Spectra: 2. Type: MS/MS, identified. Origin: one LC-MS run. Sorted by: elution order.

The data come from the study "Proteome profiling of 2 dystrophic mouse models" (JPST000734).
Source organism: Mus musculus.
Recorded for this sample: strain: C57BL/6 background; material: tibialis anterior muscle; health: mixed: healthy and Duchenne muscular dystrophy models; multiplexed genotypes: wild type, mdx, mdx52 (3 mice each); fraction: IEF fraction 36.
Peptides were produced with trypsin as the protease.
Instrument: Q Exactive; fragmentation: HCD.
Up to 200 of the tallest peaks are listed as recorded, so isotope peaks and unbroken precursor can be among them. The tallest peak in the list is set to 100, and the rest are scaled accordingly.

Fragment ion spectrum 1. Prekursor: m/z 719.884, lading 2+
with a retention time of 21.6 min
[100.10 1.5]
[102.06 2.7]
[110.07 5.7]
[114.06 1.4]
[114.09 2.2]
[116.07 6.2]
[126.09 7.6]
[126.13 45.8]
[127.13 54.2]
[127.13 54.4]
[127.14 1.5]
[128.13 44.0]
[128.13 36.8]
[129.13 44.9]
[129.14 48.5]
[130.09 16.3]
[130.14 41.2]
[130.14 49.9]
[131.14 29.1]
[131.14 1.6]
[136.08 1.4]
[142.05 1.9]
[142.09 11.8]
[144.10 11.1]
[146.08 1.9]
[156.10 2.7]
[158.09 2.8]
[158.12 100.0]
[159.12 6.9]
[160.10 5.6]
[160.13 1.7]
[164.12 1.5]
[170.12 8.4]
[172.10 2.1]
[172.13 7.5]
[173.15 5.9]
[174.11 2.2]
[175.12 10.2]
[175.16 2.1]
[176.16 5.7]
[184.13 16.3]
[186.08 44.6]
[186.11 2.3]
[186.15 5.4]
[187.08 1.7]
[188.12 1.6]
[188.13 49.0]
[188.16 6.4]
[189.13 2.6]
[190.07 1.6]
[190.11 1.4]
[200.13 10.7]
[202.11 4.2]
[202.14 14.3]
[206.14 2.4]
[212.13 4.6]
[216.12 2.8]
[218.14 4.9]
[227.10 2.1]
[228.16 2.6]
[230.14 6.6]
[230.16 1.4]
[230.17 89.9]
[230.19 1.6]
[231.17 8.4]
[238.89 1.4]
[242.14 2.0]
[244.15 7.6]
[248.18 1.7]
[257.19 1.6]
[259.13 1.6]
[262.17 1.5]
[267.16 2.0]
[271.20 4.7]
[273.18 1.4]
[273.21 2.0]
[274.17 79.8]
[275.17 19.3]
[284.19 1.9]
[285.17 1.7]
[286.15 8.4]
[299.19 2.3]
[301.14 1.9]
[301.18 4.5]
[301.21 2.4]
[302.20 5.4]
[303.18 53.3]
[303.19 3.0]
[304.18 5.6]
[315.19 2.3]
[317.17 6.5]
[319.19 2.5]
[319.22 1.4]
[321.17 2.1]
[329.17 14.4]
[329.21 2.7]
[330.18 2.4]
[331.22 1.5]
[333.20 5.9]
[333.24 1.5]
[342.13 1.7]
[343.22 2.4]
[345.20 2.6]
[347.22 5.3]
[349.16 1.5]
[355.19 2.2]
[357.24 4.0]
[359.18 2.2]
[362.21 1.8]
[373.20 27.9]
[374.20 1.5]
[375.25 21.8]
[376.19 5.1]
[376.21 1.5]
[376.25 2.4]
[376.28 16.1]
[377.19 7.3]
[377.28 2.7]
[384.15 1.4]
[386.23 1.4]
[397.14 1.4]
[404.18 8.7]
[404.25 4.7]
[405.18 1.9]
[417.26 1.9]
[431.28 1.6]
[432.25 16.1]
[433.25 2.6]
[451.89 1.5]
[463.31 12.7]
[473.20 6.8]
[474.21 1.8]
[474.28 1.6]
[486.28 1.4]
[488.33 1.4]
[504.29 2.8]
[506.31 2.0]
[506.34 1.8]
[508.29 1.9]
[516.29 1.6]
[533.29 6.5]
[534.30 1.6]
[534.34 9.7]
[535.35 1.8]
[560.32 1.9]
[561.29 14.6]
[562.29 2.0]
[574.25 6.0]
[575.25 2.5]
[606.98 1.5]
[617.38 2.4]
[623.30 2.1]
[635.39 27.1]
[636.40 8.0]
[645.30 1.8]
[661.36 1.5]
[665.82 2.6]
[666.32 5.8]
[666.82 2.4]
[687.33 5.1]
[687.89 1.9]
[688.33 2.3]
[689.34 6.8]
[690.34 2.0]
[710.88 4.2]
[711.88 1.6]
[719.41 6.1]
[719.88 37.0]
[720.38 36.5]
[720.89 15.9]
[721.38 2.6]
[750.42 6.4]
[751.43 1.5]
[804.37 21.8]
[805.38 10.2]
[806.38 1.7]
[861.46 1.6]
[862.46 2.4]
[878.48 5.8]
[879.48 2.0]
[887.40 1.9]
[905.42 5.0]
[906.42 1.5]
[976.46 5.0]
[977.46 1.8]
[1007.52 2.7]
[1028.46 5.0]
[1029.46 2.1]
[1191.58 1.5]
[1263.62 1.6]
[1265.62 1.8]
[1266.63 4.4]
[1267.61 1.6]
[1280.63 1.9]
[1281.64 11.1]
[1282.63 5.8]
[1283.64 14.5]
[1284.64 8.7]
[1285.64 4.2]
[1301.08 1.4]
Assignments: y1 at 376.28; y2 at 463.31; y3 at 534.34; y4 at 635.39; y5 at 750.42; y6 at 878.48; y7 at 1007.52; b1 at 432.25; b2 at 561.29; b3 at 689.34; b4 at 804.37; b5 at 905.42; b6 at 976.46; y4-H2O at 617.38; y6-NH3 at 861.46; b5-H2O at 887.40; a1 at 404.25; a2 at 533.29; a3 at 661.36; precursor-H2O^2 at 710.88; precursor^2 at 719.88; imm(E) at 102.06; whole tag at 230.17; reporter ion at 126.13; reporter ion at 127.13; reporter ion at 127.13; reporter ion at 127.14; reporter ion at 128.13; reporter ion at 128.13; reporter ion at 129.13; reporter ion at 129.14; reporter ion at 130.14; reporter ion at 130.14; reporter ion at 131.14; reporter ion at 131.14; whole tag iso1 at 231.17; y1 iso1 at 377.28; b1 iso1 at 433.25; a2 iso1 at 534.30; y3 iso1 at 535.35; b2 iso1 at 562.29; y4 iso1 at 636.40; b3 iso1 at 690.34; precursor^2 iso1 at 720.38; precursor^2 iso2 at 720.89; precursor^2 iso3 at 721.38; y5 iso1 at 751.43; b4 iso1 at 805.38; b4 iso2 at 806.38; y6 iso1 at 879.48; b5 iso1 at 906.42; b6 iso1 at 977.46
Sequence: [TMT6plex]-W[Oxidation]EQDTASK[TMT6plex] - high, 90%
Modifications: a TMT 6/10/11-plex tag on the N-terminus, oxidation on W1 and a TMT 6/10/11-plex tag on K8; Order not fixed by the main ion series: none

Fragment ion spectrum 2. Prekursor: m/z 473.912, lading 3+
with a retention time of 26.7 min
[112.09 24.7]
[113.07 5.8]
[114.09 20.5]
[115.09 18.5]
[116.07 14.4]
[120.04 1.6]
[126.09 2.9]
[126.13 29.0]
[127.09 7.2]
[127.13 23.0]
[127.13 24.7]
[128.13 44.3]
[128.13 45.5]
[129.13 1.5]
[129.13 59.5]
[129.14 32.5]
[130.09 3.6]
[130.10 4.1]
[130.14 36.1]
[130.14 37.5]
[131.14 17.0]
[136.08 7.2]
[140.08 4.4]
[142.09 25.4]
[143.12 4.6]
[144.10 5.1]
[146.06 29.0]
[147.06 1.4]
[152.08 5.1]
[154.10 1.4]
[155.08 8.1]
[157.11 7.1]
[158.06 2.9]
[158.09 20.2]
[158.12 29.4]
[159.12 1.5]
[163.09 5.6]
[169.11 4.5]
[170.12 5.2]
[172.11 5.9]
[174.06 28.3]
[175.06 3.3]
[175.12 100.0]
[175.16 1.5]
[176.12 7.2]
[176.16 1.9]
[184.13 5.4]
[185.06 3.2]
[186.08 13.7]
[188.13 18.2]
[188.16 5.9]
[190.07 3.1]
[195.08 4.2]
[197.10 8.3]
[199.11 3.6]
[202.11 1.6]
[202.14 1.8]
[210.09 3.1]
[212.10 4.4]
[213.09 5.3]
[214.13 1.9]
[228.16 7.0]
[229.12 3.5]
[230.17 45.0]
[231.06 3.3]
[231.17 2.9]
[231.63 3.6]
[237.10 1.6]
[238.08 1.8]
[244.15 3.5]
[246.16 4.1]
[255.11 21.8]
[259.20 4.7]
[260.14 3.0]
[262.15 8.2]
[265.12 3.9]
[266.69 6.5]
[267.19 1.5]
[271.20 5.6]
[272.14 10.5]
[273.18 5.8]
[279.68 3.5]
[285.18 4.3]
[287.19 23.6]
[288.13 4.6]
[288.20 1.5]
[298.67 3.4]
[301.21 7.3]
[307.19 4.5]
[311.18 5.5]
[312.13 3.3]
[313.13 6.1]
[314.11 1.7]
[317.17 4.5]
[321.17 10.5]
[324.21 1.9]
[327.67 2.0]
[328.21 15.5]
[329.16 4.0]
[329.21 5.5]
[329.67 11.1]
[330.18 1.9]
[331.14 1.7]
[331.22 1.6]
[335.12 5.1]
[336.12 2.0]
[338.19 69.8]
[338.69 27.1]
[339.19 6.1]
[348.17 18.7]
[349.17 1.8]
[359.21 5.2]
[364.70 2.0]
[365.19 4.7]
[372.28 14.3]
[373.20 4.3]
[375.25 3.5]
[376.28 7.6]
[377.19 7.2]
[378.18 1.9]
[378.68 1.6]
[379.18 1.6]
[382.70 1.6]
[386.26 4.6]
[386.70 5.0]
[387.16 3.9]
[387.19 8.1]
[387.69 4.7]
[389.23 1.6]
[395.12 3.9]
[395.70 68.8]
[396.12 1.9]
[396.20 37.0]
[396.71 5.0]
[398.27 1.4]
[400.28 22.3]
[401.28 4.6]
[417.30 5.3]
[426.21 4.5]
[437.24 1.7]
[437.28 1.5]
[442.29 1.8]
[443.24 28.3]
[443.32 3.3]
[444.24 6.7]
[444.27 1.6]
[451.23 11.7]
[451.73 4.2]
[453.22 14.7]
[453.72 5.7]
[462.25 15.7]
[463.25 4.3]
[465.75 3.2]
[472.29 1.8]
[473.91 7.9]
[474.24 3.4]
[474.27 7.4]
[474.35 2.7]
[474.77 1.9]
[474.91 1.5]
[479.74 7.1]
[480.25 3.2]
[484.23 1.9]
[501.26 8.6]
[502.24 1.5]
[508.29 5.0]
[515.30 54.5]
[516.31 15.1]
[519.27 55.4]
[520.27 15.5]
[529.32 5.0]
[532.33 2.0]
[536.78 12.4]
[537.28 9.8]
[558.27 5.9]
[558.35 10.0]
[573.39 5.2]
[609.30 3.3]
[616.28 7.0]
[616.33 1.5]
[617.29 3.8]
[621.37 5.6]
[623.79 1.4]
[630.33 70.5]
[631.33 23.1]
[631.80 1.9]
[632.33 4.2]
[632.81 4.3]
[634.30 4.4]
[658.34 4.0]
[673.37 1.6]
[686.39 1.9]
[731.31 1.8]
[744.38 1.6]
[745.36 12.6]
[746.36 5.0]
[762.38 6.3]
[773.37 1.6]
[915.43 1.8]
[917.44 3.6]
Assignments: y1 at 175.12; y2 at 365.19; y3 at 462.25; y3^2 at 231.63; y4 at 519.27; y4^2 at 260.14; y5^2 at 338.19; y6^2 at 395.70; y7^2 at 453.22; b1 at 287.19; b2 at 400.28; b3 at 515.30; b4 at 630.33; b5 at 745.36; b6^2 at 451.23; b7^2 at 479.74; y1-H2O at 157.11; y1-NH3 at 158.09; y2-NH3 at 348.17; y3-H2O at 444.24; y4-H2O at 501.26; y4-NH3 at 502.24; y5-NH3 at 658.34; y5-NH3^2 at 329.67; y6-NH3 at 773.37; y6-H2O^2 at 386.70; y6-NH3^2 at 387.19; y9-H2O^2 at 558.27; a1 at 259.20; a2 at 372.28; precursor^3 at 473.91; int GP-CO at 127.09; int GP at 155.08; int RG at 214.13; int LD at 229.12; int DD at 231.06; int DR at 272.14; int PW[Trp->Kynurenin] at 288.13; int RGP at 311.18; int DRG at 329.16; int DDR at 387.16; int DRGP at 426.21; imm(R-NH3) at 112.09; whole tag at 230.17; reporter ion at 126.13; reporter ion at 127.13; reporter ion at 127.13; reporter ion at 128.13; reporter ion at 128.13; reporter ion at 129.13; reporter ion at 129.13; reporter ion at 129.14; reporter ion at 130.14; reporter ion at 130.14; reporter ion at 131.14; y1 iso1 at 176.12; whole tag iso1 at 231.17; b1 iso1 at 288.20; y5-NH3^2 iso1 at 330.18; y5^2 iso1 at 338.69; y5^2 iso2 at 339.19; y2-NH3 iso1 at 349.17; y6-NH3^2 iso1 at 387.69; y6^2 iso1 at 396.20; y6^2 iso2 at 396.71; b2 iso1 at 401.28; b6^2 iso1 at 451.73; y7^2 iso1 at 453.72; y3 iso1 at 463.25; precursor^3 iso1 at 474.24; b7^2 iso1 at 480.25; b3 iso1 at 516.31; y4 iso1 at 520.27; b4 iso1 at 631.33; b5 iso1 at 746.36
Sequence: [TMT6plex]-GLDDDRGPW[Trp->Kynurenin]R - high, 90%
Modifications: a TMT 6/10/11-plex tag on the N-terminus and oxidation to kynurenine on W9; Order not fixed by the main ion series: none